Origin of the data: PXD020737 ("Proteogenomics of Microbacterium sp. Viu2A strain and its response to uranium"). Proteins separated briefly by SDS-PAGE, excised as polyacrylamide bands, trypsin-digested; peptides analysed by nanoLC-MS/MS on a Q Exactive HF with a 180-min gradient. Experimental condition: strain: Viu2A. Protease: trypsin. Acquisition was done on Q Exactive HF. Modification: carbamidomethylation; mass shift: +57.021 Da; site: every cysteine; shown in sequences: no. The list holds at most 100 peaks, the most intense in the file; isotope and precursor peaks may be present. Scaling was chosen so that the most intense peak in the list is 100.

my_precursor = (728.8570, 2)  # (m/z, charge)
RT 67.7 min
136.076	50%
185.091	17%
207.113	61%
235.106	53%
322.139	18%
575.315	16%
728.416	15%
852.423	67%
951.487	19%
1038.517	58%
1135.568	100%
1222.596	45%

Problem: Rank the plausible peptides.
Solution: AYSPSVNYSALER (0.99)

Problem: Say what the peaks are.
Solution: y(5)+ = 575.315 | y(7)+ = 852.423 | y(8)+ = 951.487 | y(9)+ = 1038.517 | y(10)+ = 1135.568 | y(11)+ = 1222.596 | b(2)+ = 235.106 | b(3)+ = 322.139 | a(2)+ = 207.113 | int(SP) = 185.091 | imm(Y) = 136.076

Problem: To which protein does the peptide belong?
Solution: DUF3073 domain-containing protein (NMQ05_02105, A0ACD4BAL3, Microbacterium maritypicum), residues 19 to 31.

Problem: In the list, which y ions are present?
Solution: y5, y7, y8, y9, y10 and y11.

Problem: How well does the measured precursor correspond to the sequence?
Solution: The computed m/z is 728.8570; the error is therefore 0.0 ppm.

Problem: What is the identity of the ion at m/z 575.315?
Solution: The annotation at m/z 575.315 is y(5)+, which stands for the last 5 residues (SALER), charge 1+.